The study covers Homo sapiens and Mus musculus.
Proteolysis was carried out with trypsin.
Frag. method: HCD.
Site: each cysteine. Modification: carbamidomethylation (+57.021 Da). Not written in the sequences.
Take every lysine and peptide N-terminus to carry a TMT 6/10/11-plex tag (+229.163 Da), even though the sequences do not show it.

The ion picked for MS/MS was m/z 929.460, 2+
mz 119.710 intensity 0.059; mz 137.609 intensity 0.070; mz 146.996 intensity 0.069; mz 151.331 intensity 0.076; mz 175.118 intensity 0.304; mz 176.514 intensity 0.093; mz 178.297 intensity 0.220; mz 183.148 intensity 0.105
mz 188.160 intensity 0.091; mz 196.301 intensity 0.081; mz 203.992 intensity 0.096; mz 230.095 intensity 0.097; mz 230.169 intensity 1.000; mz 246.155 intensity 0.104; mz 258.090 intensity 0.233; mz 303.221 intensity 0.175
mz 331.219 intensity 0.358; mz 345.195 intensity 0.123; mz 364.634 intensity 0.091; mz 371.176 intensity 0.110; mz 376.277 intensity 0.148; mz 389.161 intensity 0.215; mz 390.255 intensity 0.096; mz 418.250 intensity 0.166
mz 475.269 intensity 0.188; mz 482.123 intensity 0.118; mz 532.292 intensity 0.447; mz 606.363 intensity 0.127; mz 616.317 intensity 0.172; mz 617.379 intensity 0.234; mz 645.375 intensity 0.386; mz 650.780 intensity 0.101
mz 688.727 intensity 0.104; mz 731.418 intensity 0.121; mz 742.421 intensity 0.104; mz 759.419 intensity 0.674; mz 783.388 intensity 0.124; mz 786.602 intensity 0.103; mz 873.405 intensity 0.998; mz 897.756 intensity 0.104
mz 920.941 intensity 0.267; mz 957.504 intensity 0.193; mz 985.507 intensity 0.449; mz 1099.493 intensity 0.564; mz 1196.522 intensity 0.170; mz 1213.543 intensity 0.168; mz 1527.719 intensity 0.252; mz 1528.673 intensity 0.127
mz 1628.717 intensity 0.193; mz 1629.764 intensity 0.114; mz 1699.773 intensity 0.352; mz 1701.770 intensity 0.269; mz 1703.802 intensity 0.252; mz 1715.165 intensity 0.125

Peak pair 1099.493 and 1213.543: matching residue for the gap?
The gap amounts to 114.050; the matching residue is asparagine (N) at residue mass 114.043.

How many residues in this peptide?
A total of 15 residues.

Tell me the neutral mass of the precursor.
The m/z less the proton mass (1.00728), all multiplied by 2, is 1856.905 Da.

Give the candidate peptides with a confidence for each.
TSGGINPEPCPICAR
Chance of being right: 0.99

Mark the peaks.
230.169 → cleaved tag
873.405 → y7
759.419 → b6
1099.493 → y9
985.507 → b8
532.292 → b4
645.375 → b5
331.219 → b1
175.118 → y1
920.941 → precursor-NH3++
1527.719 → y14
617.379 → a5
258.090 → int. PC
389.161 → y3-NH3
475.269 → b3
303.221 → a1
616.317 → y5
1196.522 → y10-NH3
1213.543 → y10
418.250 → b2
731.418 → a6
371.176 → int. CPI
246.155 → y2
230.095 → int. PC-CO
390.255 → a2

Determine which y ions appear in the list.
y1, y2, y5, y7, y9, y10 and y14.

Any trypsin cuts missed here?
There are none.